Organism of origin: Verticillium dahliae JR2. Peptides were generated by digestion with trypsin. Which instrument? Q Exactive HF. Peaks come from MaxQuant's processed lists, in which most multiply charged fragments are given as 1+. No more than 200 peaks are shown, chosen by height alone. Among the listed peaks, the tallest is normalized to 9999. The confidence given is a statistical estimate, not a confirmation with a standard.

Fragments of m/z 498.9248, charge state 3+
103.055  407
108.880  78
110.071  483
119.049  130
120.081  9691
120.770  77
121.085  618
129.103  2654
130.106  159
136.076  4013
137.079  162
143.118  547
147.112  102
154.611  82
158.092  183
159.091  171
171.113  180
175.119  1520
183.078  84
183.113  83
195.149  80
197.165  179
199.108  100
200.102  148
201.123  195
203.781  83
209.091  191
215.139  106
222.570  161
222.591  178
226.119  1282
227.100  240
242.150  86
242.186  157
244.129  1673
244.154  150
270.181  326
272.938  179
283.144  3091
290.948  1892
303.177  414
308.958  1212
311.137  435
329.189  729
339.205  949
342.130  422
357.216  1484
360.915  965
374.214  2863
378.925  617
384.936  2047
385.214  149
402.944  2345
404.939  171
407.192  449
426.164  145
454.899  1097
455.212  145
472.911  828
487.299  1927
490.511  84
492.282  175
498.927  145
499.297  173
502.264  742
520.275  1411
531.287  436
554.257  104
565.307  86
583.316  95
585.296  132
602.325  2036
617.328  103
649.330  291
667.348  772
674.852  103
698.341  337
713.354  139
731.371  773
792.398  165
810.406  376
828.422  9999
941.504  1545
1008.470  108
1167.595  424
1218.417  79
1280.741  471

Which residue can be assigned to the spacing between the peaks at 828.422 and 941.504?
Between the peaks lies a gap of 113.082, matching leucine or isoleucine (L/I), for which the residue mass is 113.084.

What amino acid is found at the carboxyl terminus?
R, arginine.

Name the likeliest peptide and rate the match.
FYDKLPEDIAQR, almost certain, 99%

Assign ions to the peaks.
immonium F: 120.08
immonium F isotope: 121.09
immonium Y: 136.08
immonium Y isotope: 137.08
y1-NH3: 158.09
y1: 175.12
internal-AQ: 200.10
internal-KL: 242.19
internal-DK: 244.13
y4++: 244.15
a2: 283.14
y2: 303.18
b2: 311.14
internal-PED: 342.13
internal-DKL: 357.22
y3: 374.21
internal-YDK: 407.19
b3: 426.16
internal-LPED: 455.21
y4: 487.30
precursor+++: 498.93
internal-YDKL: 520.28
b4: 554.26
y5-NH3: 585.30
y5: 602.33
b5-H2O: 649.33
b5: 667.35
y6-H2O: 713.35
y6: 731.37
y7-H2O: 810.41
y7: 828.42
y8: 941.50
b8: 1008.47
y10-NH3: 1167.60

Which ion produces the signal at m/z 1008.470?
At m/z 1008.470 the ion is b8, which denotes the first 8 residues (FYDKLPED), charge 1+.

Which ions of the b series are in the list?
b2, b3, b4, b5 and b8.

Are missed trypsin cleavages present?
The number of missed sites is 1: after K4.

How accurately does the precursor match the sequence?
Error in ppm: +0.8 (calculated m/z 498.9244).